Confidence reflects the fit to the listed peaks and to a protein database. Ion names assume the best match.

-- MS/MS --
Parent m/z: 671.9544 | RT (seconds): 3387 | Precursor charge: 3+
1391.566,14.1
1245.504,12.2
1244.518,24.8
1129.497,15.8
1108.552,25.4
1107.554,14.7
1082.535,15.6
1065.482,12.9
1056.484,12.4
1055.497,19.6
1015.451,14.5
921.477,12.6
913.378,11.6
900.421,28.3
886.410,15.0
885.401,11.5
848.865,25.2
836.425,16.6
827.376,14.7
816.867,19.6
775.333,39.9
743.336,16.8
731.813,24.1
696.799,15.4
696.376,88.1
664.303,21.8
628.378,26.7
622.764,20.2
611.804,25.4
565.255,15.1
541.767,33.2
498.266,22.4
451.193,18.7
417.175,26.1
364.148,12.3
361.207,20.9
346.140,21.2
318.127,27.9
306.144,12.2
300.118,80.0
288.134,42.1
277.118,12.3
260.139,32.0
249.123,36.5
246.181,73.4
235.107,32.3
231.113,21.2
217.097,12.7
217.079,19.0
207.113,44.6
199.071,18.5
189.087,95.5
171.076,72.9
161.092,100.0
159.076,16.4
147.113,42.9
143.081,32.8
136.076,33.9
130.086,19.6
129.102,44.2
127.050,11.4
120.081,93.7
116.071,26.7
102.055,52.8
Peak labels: y1+ +K = 147.113, y2+ +V = 246.181, y3+ +D = 361.207, y4+ +H = 498.266, y8+ = 900.421, y9+ +D = 1015.451, y10+ +N = 1129.497, y10++ = 565.255, y11+ +D = 1244.518, y11++ = 622.764, y13++ +AF = 731.813, y14++ +S = 775.333, y15++ +F = 848.865, y16++ +E = 913.378, b2+ +TS = 189.087, b3+ +E = 318.127, y1-H2O+ = 129.102, y1-NH3+ = 130.086, y8-CH4SO+ = 836.425, y14-CH4SO++ = 743.336, y15-CH4SO++ = 816.867, b2-H2O+ = 171.076, b3-H2O+ = 300.118, a2+ = 161.092, int(SA) = 159.076, int(FS-CO) = 207.113, int(FS-H2O) = 217.097, int(FS) = 235.107, int(EF-CO) = 249.123, int(EF) = 277.118, int(FSA-H2O) = 288.134, int(FSA) = 306.144, int(M(+15.99)PT) = 346.140, int(SEF) = 364.148, int(PTHD) = 451.193, immonium E = 102.055, immonium F = 120.081
Proposed peptide: TSEFSAFDNDGM(+15.99)PTHDVK, 0.99
Matched intensity: 68% | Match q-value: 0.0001 | Residues the ladder does not order: T1-S2, A6-F7, G11-T14

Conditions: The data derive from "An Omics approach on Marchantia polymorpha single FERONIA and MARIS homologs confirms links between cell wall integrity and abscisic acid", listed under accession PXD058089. Derived from Marchantia polymorpha. Sample details: run type: fraction series; material: thallus with rhizoids; pooled conditions: Tak-1, Tak-2, Mpfer-1, Mpmri-1; extract: strong cation exchange fractionation; fraction: SCX fraction 6. Digestion protease: trypsin. Precursors were fragmented using HCD; instrument: Q Exactive Plus.